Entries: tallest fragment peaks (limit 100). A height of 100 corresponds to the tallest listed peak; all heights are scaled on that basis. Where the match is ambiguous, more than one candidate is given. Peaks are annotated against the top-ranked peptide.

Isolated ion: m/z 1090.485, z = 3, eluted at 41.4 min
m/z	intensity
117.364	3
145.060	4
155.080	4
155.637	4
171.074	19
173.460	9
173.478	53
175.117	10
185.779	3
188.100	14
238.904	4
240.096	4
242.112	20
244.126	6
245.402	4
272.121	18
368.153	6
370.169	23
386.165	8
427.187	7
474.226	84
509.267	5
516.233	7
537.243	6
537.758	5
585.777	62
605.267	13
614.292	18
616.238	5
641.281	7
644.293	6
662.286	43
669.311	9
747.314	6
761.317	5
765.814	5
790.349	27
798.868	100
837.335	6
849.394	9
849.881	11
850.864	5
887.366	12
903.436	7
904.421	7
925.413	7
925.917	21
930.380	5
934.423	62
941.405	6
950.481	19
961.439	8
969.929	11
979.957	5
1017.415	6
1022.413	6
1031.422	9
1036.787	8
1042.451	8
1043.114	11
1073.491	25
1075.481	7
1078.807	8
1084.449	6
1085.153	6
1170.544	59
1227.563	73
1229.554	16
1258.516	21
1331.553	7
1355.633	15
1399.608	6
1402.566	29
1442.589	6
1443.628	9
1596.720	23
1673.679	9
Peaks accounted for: nothing assigned
What it could be: unassigned
Neutral mass: 3268.433 Da

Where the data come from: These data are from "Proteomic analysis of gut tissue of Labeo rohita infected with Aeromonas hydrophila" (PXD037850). Organism(s): Labeo rohita. Recorded for this sample: material: intestine tissue; treatment: vehicle (PBS injection); time: 48 hours post infection. The proteins were cleaved with trypsin. Spectra were acquired by HCD fragmentation; the instrument was Orbitrap Fusion.